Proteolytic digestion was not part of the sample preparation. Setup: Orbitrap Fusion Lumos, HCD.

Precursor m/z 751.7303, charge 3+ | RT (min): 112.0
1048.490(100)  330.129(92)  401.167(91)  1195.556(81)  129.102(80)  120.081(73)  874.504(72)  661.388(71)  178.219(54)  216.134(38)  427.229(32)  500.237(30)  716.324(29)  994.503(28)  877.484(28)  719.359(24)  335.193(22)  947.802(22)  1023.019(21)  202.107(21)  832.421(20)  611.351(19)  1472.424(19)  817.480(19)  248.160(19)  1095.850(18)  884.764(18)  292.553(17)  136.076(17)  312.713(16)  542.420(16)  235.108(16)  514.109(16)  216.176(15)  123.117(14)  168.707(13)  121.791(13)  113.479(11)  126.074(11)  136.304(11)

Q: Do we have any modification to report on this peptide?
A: Yes, this peptide carries acetylation on the N-terminus.

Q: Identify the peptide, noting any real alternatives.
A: (+42.01)-TDAAVSFAKDFLAGGVAAAISKT, very strong, 99%

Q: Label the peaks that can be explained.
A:
248.160,y2
335.193,y3
661.388,y7
817.480,y9
874.504,y10
877.484,y18++
330.129,b3
401.167,b4
500.237,b5
1048.490,b10
1195.556,b11
832.421,b17++
716.324,b7-H2O
994.503,b21-H2O++
216.134,internal SK
235.108,internal SF
120.081,immonium F

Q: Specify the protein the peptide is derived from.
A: ADP/ATP translocase 2 (SLC25A5, P05141), residues 2 to 24.

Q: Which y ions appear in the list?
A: y2, y3, y7, y9, y10 and y18.

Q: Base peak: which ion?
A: The ion b10 accounts for m/z 1048.490: the first 10 residues (TDAAVSFAKD), charge 1+.